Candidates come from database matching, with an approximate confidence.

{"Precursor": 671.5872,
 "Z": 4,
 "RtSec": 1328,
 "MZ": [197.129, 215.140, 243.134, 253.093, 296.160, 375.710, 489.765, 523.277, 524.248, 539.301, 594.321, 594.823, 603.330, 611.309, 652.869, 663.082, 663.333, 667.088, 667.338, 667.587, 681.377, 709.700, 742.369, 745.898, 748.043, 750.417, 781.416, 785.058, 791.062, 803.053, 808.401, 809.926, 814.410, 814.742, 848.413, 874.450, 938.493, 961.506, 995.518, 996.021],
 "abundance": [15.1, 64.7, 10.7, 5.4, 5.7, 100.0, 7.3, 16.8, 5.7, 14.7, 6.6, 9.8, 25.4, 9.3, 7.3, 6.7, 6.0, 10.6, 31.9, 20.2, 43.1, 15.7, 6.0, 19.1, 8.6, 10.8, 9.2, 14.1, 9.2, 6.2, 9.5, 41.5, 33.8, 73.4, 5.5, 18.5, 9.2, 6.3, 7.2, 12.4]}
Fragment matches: 523.277 y4, 750.417 y6, 375.710 y6 2+, 489.765 y8 2+, 539.301 y9 2+, 603.330 y10 2+, 652.869 y11 2+, 681.377 y12 2+, 745.898 y13 2+, 781.416 y14 2+, 809.926 y15 2+, 874.450 y16 2+, 938.493 y17 2+, 995.518 y18 2+, 709.700 y19 3+, 748.043 y20 3+, 814.410 y22 3+, 243.134 b2, 848.413 y7-NH3, 961.506 y8-NH3, 594.321 y10-H2O 2+, 594.823 y10-NH3 2+, 296.160 b3-H2O, 524.248 b9-H2O 2+, 215.140 a2, 667.088 prec-H2O 4+, 667.338 prec-NH3 4+, 253.093 internal DH, 667.587 prec-NH3 4+ iso1, 814.742 y22 3+ iso1, 996.021 y18 2+ iso1
Putative peptide: EIAQDHNKEGAEGVQVIDARPHNR
Estimated probability: 99%
Other contenders: none found
Molecular formula: C111H179N39O39
Error: -0.9 ppm
Intensity explained: 89%
Bond coverage: 16 of 23
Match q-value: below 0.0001
Protein: Rhodanese domain-containing protein (FUG_LOCUS289738, A0A2H3GCZ0)
Precursor neutral mass: 2682.320 Da
Residues whose order the peaks leave open: E1-I2, A3-Q4, I17-D18, A19-R20, P21-R24

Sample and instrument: Species: Fusarium graminearum. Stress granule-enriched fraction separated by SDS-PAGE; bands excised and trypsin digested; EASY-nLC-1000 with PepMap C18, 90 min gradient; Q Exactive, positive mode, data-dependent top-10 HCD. Sample conditions: extract: stress granule-enriched fraction. Enzyme: trypsin. The peptides were measured on Q Exactive.